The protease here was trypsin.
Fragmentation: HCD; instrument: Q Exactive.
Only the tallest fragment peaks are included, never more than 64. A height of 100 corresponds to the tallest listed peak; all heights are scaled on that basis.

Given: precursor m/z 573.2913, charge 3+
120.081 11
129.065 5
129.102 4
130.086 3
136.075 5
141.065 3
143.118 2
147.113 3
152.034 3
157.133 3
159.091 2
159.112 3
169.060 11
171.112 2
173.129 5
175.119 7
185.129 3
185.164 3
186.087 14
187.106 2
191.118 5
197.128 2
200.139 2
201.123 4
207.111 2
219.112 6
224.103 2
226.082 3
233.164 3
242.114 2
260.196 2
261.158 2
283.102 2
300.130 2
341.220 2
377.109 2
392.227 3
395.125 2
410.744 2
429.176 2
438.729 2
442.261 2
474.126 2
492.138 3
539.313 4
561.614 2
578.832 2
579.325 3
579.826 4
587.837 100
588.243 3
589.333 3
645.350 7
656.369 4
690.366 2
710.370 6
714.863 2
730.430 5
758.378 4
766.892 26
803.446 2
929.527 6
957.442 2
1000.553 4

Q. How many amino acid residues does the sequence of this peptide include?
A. Residues: 15.

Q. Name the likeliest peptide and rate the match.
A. {"GQNEDPGSLLTQFRR": "confident"}

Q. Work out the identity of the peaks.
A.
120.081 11 imm(F)
129.065 5 ?
129.102 4 ?
130.086 3 ?
136.075 5 ?
141.065 3 ?
143.118 2 ?
147.113 3 ?
152.034 3 ?
157.133 3 ?
159.091 2 ?
159.112 3 ?
169.060 11 b2-NH3
171.112 2 ?
173.129 5 internal SL-CO
175.119 7 y1
185.129 3 ?
185.164 3 ?
186.087 14 b2
187.106 2 ?
191.118 5 ?
197.128 2 ?
200.139 2 ?
201.123 4 internal SL
207.111 2 ?
219.112 6 ?
224.103 2 internal PGS-H2O
226.082 3 ?
233.164 3 ?
242.114 2 internal PGS
260.196 2 ?
261.158 2 ?
283.102 2 b3-NH3
300.130 2 b3
341.220 2 ?
377.109 2 ?
392.227 3 ?
395.125 2 ?
410.744 2 y6 2+
429.176 2 b4
438.729 2 ?
442.261 2 ?
474.126 2 ?
492.138 3 ?
539.313 4 y9 2+
561.614 2 ?
578.832 2 y10-H2O 2+
579.325 3 y10-NH3 2+
579.826 4 y10-NH3 2+ M+1
587.837 100 y10 2+
588.243 3 ?
589.333 3 ?
645.350 7 y11 2+
656.369 4 ?
690.366 2 y5-NH3
710.370 6 ?
714.863 2 ?
730.430 5 ?
758.378 4 y13-NH3 2+
766.892 26 y13 2+
803.446 2 y6-NH3
929.527 6 ?
957.442 2 ?
1000.553 4 ?

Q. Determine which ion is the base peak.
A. That's y10 2+ at m/z 587.837, in other words the last 10 residues (PGSLLTQFRR), charge 2+.

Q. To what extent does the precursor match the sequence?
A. The deviation from the calculated m/z of 573.2921 is -1.3 ppm.